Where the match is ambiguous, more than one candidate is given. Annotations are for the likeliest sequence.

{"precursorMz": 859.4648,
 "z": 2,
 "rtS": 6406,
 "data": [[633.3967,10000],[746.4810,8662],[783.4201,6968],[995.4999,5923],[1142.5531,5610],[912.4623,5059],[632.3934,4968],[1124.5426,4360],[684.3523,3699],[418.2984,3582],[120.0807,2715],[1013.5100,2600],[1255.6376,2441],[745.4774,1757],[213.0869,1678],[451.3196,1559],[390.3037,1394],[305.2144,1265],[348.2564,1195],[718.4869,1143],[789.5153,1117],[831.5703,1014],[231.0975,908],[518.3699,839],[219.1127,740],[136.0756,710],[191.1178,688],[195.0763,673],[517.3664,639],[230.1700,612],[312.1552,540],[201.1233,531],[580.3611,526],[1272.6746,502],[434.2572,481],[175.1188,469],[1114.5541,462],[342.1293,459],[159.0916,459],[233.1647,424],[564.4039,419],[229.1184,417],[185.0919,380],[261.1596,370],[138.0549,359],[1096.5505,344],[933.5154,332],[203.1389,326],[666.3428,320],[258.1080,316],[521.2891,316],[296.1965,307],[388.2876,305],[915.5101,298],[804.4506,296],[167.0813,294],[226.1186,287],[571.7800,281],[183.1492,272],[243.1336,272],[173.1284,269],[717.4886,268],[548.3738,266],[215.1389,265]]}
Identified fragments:
- y2, 203.1389
- b1, 434.2572
- b2, 521.2891
- b3, 684.3523
- b4, 783.4201
- b5, 912.4623
- b6, 1013.5100
- b7, 1142.5531
- b8, 1255.6376
- b3-18, 666.3428
- b6-18, 995.4999
- b7-18, 1124.5426
- a7, 1114.5541
- internal FA-28, 191.1178
- internal VE-28, 201.1233
- internal ET-18, 213.0869
- internal EL-28, 215.1389
- internal FA, 219.1127
- internal VE, 229.1184
- internal ET, 231.0975
- internal IF-28, 233.1647
- internal EL, 243.1336
- internal IF, 261.1596
- Imm-F, 120.0807
- Imm-Y, 136.0756
- intact tag, 305.2144
Assignment: [TMTpro]-ESYVETELIFAL
Est. probability: 99%
Competing matches: n/a
Modified residues: a TMTpro tag on the N-terminus
Calculated mass: 1716.9147 Da
Precursor mass error: +0.2 ppm
Share of listed intensity explained: 51%
From protein: Clathrin heavy chain 1 (Cltc, P11442)
Residues: 1166-1177
Taxon: Rattus norvegicus

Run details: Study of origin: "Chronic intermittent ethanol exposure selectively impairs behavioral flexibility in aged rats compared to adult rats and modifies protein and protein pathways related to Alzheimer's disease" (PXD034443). The sample analysed here came from Rattus norvegicus. Sample conditions: material: hippocampus; time: young adult (8 weeks old at start); tmt mix: ethanol gavage and water gavage rats; fraction: 18. The sample was digested using trypsin. Acquired on Q Exactive HF.